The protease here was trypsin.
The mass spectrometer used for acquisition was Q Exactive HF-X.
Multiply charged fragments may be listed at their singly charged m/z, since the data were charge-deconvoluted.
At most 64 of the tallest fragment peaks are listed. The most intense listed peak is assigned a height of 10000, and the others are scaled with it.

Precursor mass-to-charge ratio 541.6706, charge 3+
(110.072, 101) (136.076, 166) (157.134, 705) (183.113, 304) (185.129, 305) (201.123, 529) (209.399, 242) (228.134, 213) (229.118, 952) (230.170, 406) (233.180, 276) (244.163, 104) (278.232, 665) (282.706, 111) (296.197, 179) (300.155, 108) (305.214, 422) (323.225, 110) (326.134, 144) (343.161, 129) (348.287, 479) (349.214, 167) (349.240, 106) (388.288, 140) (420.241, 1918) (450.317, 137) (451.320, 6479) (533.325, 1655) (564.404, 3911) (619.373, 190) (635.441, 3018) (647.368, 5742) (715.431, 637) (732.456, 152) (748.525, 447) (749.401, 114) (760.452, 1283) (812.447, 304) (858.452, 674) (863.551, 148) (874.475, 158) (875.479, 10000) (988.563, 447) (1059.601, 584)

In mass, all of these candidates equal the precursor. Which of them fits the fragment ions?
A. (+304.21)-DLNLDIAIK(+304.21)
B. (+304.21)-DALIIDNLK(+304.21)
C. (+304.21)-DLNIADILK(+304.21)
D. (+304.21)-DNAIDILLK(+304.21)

Answer: A, (+304.21)-DLNLDIAIK(+304.21).

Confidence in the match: confident, 99%
Assignments: internal IA-CO (157.134), internal IA (185.129), internal LD-CO (201.123), internal LN (228.134), internal LD (229.118), y(2)++ (282.706), internal DIA (300.155), tag ion (305.214), internal NLD (343.161), b(1)+ (420.241), y(1)+ (451.320), b(2)+ (533.325), y(2)+ (564.404), a(3)+ (619.373), y(3)+ (635.441), b(3)+ (647.368), a(4)+ (732.456), y(4)+ (748.525), b(4)+ (760.452), b(5)-NH3+ (858.452), y(5)+ (863.551), b(5)+ (875.479), b(6)+ (988.563), b(7)+ (1059.601)